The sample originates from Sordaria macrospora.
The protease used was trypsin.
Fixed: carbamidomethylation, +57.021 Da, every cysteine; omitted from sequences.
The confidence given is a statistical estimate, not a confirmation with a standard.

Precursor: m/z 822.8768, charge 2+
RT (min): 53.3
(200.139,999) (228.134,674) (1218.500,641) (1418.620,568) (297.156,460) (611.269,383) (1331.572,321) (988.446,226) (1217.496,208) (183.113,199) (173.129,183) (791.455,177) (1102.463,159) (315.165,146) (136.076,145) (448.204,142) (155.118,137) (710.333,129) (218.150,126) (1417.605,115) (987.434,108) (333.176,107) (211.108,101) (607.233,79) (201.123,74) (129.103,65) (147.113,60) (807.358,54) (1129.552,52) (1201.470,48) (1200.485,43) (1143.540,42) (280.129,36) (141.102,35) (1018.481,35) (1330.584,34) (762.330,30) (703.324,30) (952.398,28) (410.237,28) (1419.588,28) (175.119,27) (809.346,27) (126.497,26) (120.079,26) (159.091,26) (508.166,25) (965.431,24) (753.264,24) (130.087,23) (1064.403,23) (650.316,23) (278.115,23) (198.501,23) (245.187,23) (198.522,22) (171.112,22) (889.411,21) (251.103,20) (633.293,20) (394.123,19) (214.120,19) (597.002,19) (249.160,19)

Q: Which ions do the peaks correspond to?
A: 147.113 y1 +K, 218.150 y2 +A, 333.176 y3 +D, 448.204 y4 +D, 611.269 y5 +Y, 710.333 y6 +V, 987.434 y8 +YN, 1102.463 y9 +D, 1217.496 y10 +D, 1330.584 y11 +I, 1417.605 y12 +S, 228.134 b2 +NL, 315.165 b3 +S, 129.103 y1-H2O, 130.087 y1-NH3, 201.123 y2-NH3, 807.358 y7-NH3, 1200.485 y10-NH3, 211.108 b2-NH3, 297.156 b3-H2O, 410.237 b4-H2O, 200.139 a2, 214.120 internal-NV, 278.115 internal-YN, 394.123 internal-DDY, 508.166 internal-DDYN, 136.076 immonium Y

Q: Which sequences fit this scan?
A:
- NLSIDDYNVYDDAK (99%)

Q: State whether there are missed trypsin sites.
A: No.

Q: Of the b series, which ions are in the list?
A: b2 and b3.

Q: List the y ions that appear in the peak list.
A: y1, y2, y3, y4, y5, y6, y8, y9, y10, y11 and y12.

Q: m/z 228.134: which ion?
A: Identity of m/z 228.134: b2 - the first 2 residues (NL), charge 1+.